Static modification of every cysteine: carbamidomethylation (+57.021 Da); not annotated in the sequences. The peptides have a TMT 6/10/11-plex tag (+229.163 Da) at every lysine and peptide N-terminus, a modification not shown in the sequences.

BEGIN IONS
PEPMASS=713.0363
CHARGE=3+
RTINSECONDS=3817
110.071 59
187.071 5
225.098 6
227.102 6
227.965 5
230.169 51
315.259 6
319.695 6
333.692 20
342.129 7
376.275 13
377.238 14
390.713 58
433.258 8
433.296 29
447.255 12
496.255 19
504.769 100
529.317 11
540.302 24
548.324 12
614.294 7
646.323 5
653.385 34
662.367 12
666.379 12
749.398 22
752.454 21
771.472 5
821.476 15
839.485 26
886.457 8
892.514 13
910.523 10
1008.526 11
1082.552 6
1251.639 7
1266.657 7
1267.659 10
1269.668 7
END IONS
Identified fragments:
376.275  y1
433.296  y2
548.324  y3
662.367  y4
749.398  y5
886.457  y6
614.294  y9(2+)
377.238  b1
540.302  b2
653.385  b3
752.454  b4
839.485  b5
910.523  b6
1251.639  b9
821.476  b5-H2O
892.514  b6-H2O
225.098  HS internal
227.102  PE internal
342.129  PED internal
110.071  H immonium
230.169  whole tag
Proposed peptide: FYLVSAPEDHSNDGK
Assignment confidence: near certain
Runners-up: -
Modifications: only the fixed ones; Error: -1.1 ppm; Share of listed intensity explained: 56%; Bonds covered: 12 of 14; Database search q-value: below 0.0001; Source protein: RE02040p (TwdlY, Q8IR10); Location: 82-96; Organism: Drosophila melanogaster; Neutral mass: 2136.087 Da; Residues whose order the peaks leave open: P7-D9

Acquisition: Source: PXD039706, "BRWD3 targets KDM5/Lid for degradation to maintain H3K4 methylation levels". The material is from Drosophila melanogaster. Recorded for this sample: material: embryos; time: 18-24 h after egg laying; extract: anti-HA immunoprecipitation; mixed conditions: BRWD3-HA IP and Oregon-R control IP, 3 replicates each. Proteins were cut into peptides with trypsin. Run on Orbitrap Fusion, fragmented with HCD.